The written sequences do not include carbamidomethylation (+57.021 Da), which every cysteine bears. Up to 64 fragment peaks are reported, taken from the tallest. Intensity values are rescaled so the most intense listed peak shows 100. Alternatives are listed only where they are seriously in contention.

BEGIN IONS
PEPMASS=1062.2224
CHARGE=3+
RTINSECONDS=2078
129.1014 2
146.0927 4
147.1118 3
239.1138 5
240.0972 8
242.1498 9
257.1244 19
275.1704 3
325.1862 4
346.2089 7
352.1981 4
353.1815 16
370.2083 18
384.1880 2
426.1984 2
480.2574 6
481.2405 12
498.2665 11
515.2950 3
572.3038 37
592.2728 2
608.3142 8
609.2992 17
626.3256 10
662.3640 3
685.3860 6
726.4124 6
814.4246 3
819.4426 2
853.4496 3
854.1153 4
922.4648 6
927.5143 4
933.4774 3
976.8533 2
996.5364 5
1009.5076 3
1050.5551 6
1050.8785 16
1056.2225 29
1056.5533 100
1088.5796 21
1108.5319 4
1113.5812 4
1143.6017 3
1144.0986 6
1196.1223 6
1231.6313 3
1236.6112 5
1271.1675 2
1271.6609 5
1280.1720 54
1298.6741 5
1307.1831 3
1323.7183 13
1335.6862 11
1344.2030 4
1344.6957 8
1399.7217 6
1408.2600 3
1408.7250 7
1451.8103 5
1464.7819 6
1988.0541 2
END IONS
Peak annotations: 147.1118 [y_1], 275.1704 [y_2], 346.2089 [y_3], 572.3038 [y_5], 685.3860 [y_6], 814.4246 [y_7], 927.5143 [y_8], 1056.5533 [y_9], 1113.5812 [y_10], 1323.7183 [y_12], 662.3640 [y_12 2+], 1451.8103 [y_13], 726.4124 [y_13 2+], 819.4426 [y_15 2+], 996.5364 [y_18 2+], 1088.5796 [y_20 2+], 1196.1223 [y_22 2+], 1231.6313 [y_23 2+], 1280.1720 [y_24 2+], 1344.2030 [y_25 2+], 1464.7819 [y_27 2+], 976.8533 [y_27 3+], 257.1244 [b_2], 370.2083 [b_3], 498.2665 [b_4], 626.3256 [b_5], 1009.5076 [b_9], 1307.1831 [b_24 2+], 129.1014 [y_1-H2O], 1143.6017 [y_21-H2O 2+], 1144.0986 [y_21-NH3 2+], 1271.1675 [y_24-H2O 2+], 1271.6609 [y_24-NH3 2+], 1335.6862 [y_25-NH3 2+], 1399.7217 [y_26-NH3 2+], 239.1138 [b_2-H2O], 240.0972 [b_2-NH3], 352.1981 [b_3-H2O], 353.1815 [b_3-NH3], 480.2574 [b_4-H2O], 481.2405 [b_4-NH3], 608.3142 [b_5-H2O], 609.2992 [b_5-NH3], 922.4648 [b_17-H2O 2+], 1298.6741 [b_24-NH3 2+], 1056.2225 [prec-H2O 3+], 242.1498 [internal QL], 384.1880 [internal QPAS], 426.1984 [internal PEAQ], 1344.6957 [y_25 2+ 13C]
Leading candidate: QQLQQPASQPSPKEADKPLGELEIPEAQK, probability 0.99
Precursor error: +1.3 ppm
Explained intensity: 89%
Neutral mass: 3183.645 Da

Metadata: These are HCD spectra. Material: synthetic peptides.